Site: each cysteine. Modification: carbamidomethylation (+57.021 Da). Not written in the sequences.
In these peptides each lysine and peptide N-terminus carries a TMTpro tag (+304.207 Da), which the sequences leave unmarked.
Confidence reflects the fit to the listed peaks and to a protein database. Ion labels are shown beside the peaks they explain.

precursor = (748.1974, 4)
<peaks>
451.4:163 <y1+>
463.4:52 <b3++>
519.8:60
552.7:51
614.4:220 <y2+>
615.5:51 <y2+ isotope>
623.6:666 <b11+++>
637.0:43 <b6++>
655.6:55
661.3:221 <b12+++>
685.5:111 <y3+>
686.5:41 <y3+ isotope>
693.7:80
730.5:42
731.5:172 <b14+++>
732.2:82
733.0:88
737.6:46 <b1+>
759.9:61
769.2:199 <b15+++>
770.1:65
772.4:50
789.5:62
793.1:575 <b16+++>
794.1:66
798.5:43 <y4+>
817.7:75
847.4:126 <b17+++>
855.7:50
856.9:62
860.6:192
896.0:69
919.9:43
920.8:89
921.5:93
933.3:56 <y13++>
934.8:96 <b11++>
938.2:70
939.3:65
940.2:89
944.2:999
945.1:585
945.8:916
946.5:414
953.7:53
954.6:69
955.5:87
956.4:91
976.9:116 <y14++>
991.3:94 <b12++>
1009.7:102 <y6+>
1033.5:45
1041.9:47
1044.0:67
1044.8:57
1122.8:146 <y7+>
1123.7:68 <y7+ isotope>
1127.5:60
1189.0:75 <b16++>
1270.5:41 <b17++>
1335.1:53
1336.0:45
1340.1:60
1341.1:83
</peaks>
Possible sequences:
1. KTSLSFLNRPDLPNLAYK - firm, 99%
Chemical formula: C119[13C]21H228N28[15N]6O36; Monoisotopic mass: 2988.7582 Da; Error: +0.8 ppm; Intensity explained: 40%; Backbone bonds with an ion: 11 of 17; Protein match: Palmitoyl-protein thioesterase ABHD10, mitochondrial (ABHD10, Q9NUJ1); Organism: Homo sapiens; Specificity: one end was not made by the enzyme

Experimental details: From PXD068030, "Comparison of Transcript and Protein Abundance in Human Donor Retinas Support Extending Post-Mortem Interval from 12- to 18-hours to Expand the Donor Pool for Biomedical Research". Sample species: Homo sapiens. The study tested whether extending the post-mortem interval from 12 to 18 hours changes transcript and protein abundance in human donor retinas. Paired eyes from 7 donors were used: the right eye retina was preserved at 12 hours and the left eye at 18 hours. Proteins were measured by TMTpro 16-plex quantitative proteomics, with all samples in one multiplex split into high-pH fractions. Experimental condition: material: retina (macular punch inferior to fovea); mixed in multiplex: post-mortem interval 12 h and 18 h, 7 donors; fraction: high pH fraction 40% acetonitrile. Protein digestion was performed with trypsin. Fragment spectra were generated by CID and measured on Orbitrap Eclipse. The fragment scans are low resolution (about ±0.5 m/z).